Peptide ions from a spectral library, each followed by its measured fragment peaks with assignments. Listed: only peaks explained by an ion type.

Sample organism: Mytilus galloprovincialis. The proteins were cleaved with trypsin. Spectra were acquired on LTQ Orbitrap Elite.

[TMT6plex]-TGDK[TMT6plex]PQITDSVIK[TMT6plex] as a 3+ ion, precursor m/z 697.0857
[230.170, 100] "whole tag"
[303.222, 7] "a1"
[331.217, 9] "b1"
[339.203, 5] "int. PQI"
[376.275, 41] "y1"
[489.359, 30] "y2"
[503.265, 53] "b3"
[543.318, 12] "b6(2+)"
[583.375, 5] "int. K[TMT6plex]PQ"
[588.427, 7] "y3"
[657.450, 4] "y4-H2O"
[675.458, 36] "y4"
[698.895, 4] "b9-H2O(2+)"
[772.471, 3] "y5-H2O"
[790.487, 12] "y5"
[800.953, 3] "b11(2+)"
[860.522, 4] "b4"
[891.531, 25] "y6"
[1004.612, 6] "y7"
[1229.731, 13] "y9"
[1501.821, 12] "b10"
Assignment confidence: confident, 99%

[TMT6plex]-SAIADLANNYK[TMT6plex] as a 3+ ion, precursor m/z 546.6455
[136.075, 8] "immonium Y"
[186.087, 2] "int. AN"
[187.071, 3] "int. AD"
[229.093, 1] "int. NN"
[230.169, 30] "whole tag"
[300.156, 1] "int. IAD"
[317.201, 7] "b1"
[360.243, 6] "a2"
[376.275, 35] "y1"
[388.238, 25] "b2"
[473.327, 6] "a3"
[501.322, 28] "b3"
[539.337, 14] "y2"
[544.367, 2] "a4"
[572.358, 15] "b4"
[636.353, 3] "y3-NH3"
[653.380, 9] "y3"
[687.385, 100] "b5"
[750.396, 6] "y4-NH3"
[767.423, 7] "y4"
[800.471, 10] "b6"
[821.432, 4] "y5-NH3"
[838.460, 1] "y5"
[871.506, 2] "b7"
[985.549, 2] "b8"
Assignment confidence: confident, 99%